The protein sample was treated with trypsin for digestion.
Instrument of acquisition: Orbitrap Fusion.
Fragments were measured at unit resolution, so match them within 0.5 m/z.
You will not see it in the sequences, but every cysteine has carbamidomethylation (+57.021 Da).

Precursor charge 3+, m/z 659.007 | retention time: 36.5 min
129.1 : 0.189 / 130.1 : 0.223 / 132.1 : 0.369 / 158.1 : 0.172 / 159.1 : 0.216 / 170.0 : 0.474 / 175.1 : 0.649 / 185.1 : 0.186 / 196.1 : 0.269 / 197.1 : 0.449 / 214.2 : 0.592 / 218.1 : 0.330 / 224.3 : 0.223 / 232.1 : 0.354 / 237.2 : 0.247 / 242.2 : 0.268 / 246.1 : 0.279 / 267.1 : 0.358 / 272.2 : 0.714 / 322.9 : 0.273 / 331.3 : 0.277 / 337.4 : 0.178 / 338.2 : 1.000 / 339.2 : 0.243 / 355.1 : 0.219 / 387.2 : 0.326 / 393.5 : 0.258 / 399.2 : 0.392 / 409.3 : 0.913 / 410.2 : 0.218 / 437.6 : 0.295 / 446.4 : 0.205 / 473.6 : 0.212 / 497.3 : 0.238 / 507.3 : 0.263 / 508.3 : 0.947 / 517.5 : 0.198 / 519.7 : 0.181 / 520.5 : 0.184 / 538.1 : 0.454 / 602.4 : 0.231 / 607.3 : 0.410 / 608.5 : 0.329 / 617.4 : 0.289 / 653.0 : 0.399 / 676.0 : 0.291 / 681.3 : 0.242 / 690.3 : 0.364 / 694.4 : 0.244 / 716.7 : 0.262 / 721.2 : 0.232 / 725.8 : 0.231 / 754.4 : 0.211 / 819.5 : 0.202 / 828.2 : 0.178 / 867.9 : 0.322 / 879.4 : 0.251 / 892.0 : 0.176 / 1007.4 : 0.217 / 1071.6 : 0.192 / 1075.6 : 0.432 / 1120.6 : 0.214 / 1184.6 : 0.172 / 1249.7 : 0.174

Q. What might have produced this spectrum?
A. QLLAVHETAEEM[Oxidation]VVHPR
Reliability: 0.99

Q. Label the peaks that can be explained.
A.
158.1  y1-NH3
175.1  y1
214.2  a2
242.2  b2
272.2  y2
338.2  y8+++ or b3-NH3
355.1  b3
409.3  y3
410.2  y3 13C
508.3  y4
517.5  y13+++
602.4  b11-H2O++
607.3  y5
653.0  precursor-H2O+++
676.0  b12-H2O++
754.4  y6
867.9  y15++
892.0  b16-H2O++
1184.6  y10

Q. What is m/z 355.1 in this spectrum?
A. m/z 355.1 corresponds to b3, i.e. the first 3 residues (QLL), charge 1+.

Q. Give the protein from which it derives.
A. Hemerythrin HHE cation binding region (MSMEG_2415, A0QV17), residues 52 to 68; it is shared, with other genes numbering 1.

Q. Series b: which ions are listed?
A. b2 and b3.